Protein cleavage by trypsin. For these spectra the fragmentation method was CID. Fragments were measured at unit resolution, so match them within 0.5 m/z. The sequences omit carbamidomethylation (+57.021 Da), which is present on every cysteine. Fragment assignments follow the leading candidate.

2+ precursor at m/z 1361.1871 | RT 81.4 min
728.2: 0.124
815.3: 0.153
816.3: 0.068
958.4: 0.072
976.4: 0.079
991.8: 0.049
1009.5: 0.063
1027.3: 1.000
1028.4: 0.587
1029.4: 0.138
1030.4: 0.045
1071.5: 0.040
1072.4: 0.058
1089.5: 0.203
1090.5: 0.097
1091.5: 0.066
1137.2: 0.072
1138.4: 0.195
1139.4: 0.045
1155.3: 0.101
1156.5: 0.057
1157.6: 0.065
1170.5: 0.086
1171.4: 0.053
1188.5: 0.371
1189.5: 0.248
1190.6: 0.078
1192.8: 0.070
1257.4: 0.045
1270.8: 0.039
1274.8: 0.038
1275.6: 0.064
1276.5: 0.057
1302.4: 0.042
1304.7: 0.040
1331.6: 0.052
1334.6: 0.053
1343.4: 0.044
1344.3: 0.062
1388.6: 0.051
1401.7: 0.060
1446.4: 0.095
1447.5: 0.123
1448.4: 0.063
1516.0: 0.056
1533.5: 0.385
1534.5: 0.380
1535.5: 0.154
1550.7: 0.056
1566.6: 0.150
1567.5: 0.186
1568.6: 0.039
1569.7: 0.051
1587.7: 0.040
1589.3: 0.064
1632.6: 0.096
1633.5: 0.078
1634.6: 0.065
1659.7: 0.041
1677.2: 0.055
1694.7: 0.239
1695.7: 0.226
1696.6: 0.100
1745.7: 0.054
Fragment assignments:
y10: 1027.3
y10 M+1: 1028.4
y15: 1533.5
y15 M+1: 1534.5
b11: 1188.5
b11 M+1: 1189.5
b16: 1694.7
b16 M+1: 1695.7
b10: 1089.5
y11-NH3: 1138.4
y8: 815.3
b15: 1566.6
y7: 728.2
y11: 1155.3
b10 M+1: 1090.5
y16: 1632.6
y14: 1446.4
b11-H2O: 1170.5
b9: 976.4
y16 M+1: 1633.5
b9-H2O: 958.4
y8 M+1: 816.3
b12: 1275.6
b14-H2O: 1401.7
b12 M+1: 1276.5
y11 M+1: 1156.5
y17: 1745.7
a13: 1334.6
b11-H2O M+1: 1171.4
y11-NH3 M+1: 1139.4
y12: 1302.4
b10-H2O: 1071.5
Assignment: AVDLLYETALVSSGFQPDSPAELGNK
ID confidence: high